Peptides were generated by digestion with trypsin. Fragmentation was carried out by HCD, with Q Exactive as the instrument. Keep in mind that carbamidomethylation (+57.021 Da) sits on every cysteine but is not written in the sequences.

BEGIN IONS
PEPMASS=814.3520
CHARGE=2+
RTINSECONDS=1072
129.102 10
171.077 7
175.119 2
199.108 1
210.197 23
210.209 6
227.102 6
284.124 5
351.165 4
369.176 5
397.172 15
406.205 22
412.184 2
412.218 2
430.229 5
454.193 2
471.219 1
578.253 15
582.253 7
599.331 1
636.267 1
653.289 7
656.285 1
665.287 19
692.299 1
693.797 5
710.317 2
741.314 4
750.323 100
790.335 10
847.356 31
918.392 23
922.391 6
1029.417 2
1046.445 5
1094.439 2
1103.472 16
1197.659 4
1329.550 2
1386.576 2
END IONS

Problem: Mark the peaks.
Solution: 171.077 int(P[+15.9949]G), 175.119 y1, 199.108 int(PE-CO), 227.102 int(PE), 284.124 int(GPE), 397.172 int(P[+15.9949]GPE), 406.205 y4, 412.184 int(PEGQ), 454.193 int(P[+15.9949]GPEG), 578.253 y6, 582.253 b7, 656.285 y14-H2O++, 665.287 y14++, 692.299 b8-H2O, 693.797 y15++, 710.317 b8, 741.314 y16-H2O++, 750.323 y16++, 790.335 y8, 847.356 y9, 918.392 y10, 1029.417 y11-NH3, 1046.445 y11, 1103.472 y12

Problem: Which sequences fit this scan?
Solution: GAP[+15.9949]GPEGQAGPDGDSGSR
Confidence: strong, 90%
Could also be: n/a

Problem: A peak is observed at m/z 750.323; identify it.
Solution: m/z 750.323 = y16++; the last 16 residues (PGPEGQAGPDGDSGSR), charge 2+.

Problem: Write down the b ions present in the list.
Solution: b7 and b8.

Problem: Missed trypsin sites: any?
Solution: No missed cleavages.

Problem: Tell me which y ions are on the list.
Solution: y1, y4, y6, y8, y9, y10, y11, y12, y14, y15 and y16.